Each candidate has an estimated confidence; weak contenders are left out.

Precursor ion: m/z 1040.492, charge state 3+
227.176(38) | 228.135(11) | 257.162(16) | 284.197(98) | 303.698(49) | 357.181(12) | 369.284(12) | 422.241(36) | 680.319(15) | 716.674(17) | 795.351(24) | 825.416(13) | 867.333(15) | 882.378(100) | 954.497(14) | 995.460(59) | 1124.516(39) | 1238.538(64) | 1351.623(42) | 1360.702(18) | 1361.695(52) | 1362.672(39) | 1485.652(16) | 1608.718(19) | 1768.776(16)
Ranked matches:
* LGIIDDDGIDHVFTGAELNELSDEEFQK [90%]
Modifications: none
Intensity explained: 65%
Bonds covered: 10 of 27
Source protein: P-type Ca(2+) transporter (IGS65_004415, A0AAX1K4V7)
Residues: 561-588
Species: Streptococcus mutans
Order taken from the database: L1-I3, I4-T14, G15-E17, F26-K28
Identified fragments:
ion	m/z
y3+ +FQK	422.241
y5+ +EE	680.319
y6+ +D	795.351
y7+ +S	882.378
y8+ +L	995.460
y9+ +E	1124.516
y10+ +N	1238.538
y11+ +L	1351.623
y14+ +GAE	1608.718
b3+ +LGI	284.197
internal II	227.176
internal LN	228.135

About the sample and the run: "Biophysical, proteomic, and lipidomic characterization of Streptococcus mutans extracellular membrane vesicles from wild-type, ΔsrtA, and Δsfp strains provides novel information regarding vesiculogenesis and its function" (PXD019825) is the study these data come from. Species of origin: Streptococcus mutans serotype C. Sample details: material: cytoplasmic membrane; medium: Terleckyj defined medium; genotype: srtA deletion. The digesting enzyme was trypsin. Note that the instrument was Q Exactive HF.